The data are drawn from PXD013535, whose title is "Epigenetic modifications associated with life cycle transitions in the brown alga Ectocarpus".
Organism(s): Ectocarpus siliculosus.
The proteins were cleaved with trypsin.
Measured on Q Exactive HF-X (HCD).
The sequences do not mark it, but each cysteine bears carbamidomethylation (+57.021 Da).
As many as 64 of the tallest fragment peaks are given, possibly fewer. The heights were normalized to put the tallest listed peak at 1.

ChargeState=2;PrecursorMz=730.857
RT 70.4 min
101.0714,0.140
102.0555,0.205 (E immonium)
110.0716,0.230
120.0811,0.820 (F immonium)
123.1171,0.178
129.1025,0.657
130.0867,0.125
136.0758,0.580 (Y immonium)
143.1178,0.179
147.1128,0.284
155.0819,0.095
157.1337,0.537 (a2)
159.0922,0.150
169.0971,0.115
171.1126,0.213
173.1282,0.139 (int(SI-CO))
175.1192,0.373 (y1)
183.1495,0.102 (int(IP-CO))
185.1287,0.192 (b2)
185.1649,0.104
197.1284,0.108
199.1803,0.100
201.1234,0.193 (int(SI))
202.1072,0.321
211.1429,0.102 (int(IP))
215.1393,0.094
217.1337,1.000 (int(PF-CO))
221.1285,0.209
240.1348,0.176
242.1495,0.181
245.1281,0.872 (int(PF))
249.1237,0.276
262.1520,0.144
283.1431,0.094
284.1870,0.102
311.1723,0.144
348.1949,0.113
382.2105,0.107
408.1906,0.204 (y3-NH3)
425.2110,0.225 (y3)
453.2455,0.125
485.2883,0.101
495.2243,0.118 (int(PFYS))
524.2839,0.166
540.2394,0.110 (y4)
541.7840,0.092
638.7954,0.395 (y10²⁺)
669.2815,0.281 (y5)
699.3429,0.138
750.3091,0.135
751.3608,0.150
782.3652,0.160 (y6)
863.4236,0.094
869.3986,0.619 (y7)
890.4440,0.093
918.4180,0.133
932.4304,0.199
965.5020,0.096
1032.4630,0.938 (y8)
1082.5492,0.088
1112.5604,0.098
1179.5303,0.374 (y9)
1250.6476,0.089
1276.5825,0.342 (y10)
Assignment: AIPFYSIEDSYR (99%)
Modifications: none
Chemical formula: C68H97N15O21
Intensity explained: 58%
Bond coverage: 9 of 11
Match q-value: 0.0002
Order taken from the database: A1-I2, S10-Y11